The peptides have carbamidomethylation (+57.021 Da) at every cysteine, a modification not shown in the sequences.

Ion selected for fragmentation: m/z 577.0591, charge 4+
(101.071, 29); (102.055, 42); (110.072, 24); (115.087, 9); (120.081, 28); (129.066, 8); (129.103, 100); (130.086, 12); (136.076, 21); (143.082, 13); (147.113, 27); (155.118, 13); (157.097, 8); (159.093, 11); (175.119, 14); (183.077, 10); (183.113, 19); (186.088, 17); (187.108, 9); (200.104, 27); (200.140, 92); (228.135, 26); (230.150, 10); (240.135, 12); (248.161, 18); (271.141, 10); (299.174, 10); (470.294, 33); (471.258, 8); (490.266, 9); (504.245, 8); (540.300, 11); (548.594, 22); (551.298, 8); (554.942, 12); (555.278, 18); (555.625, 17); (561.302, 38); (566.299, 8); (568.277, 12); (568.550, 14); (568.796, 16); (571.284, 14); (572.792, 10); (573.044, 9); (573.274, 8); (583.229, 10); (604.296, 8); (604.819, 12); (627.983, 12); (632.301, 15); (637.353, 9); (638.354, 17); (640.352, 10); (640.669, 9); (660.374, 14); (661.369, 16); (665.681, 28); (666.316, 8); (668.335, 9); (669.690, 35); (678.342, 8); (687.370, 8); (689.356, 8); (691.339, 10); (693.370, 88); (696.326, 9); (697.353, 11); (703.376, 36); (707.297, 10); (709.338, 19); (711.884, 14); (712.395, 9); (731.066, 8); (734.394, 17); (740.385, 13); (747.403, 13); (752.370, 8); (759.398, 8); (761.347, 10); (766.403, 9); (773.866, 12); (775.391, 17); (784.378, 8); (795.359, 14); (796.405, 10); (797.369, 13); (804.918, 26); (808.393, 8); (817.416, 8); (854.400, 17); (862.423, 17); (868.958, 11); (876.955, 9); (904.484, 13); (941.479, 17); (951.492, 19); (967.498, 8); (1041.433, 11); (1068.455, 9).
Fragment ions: y1 +K (147.113), y2 +T (248.161), y6 (638.354), y7 +Q (766.403), y9 +GQ (951.492), y10++ +K (540.300), y11++ +E (604.819), y12++ +L (661.369), y13++ +T (711.884), y14++ +A (747.403), y15++ +D (804.918), y16++ +K (868.958), y17++ +A (904.484), y19+++ +AQ (669.690), y20+++ +A (693.370), y21+++ +L (731.066), b2 +NL (228.135), b3 +A (299.174), b14+++ (471.258), y1-H2O (129.103), y1-NH3 (130.086), y2-H2O (230.150), y13-NH3++ (703.376), y15-NH3++ (796.405), b6-H2O (551.298), b10-NH3 (967.498), a2 (200.140), internal-AAQ (271.141), imm. Q (101.071), imm. E (102.055), imm. Y (136.076)
Suggested sequence: NLAAQAKDATLEKGQQGYAVTK [very strong, 99%]
Modified residues: none
Formula: C99H165N29O34
Monoisotopic mass: 2304.2074 Da
Error: -0.0 ppm
Intensity explained: 46%
Bonds covered: 17 of 21
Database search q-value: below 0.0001
Measured neutral mass: 2304.207 Da
Order not fixed by the main ion series: A4-Q5, G17-V20

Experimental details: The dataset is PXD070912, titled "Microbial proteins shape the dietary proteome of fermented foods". Conditions of this sample: material: tempeh; extract: SDS lysate, S-Trap tryptic peptides. The protease here was trypsin. Note that the data were acquired on Orbitrap Exploris 480 with HCD fragmentation.